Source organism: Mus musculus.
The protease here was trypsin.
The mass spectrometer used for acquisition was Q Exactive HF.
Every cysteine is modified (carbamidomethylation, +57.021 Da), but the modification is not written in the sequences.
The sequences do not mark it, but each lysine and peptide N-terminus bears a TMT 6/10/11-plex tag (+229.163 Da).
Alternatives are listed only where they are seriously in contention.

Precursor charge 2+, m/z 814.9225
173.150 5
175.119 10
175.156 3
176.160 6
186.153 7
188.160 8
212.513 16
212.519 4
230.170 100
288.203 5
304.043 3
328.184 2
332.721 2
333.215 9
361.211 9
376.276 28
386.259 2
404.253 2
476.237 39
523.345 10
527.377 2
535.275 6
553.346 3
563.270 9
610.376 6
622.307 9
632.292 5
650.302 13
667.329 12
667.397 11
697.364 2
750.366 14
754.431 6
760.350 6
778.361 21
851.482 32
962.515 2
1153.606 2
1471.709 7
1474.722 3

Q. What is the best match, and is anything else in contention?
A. MDSSQPSGSFK
Confidence in the match: confident

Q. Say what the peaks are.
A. 230.170: cleaved tag; 476.237: b2; 851.482: y6; 376.276: y1; 778.361: b5; 750.366: a5; 650.302: b4; 667.397: y4; 523.345: y2; 563.270: b3; 333.215: a1; 361.211: b1; 622.307: a4; 760.350: b5-H2O; 610.376: y3; 535.275: a3; 754.431: y5; 632.292: b4-H2O; 962.515: y7-NH3; 1153.606: y9

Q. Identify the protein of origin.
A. L-serine dehydratase/L-threonine deaminase (Sds, Q8VBT2), residues 31 to 41.

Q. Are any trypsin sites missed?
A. None present.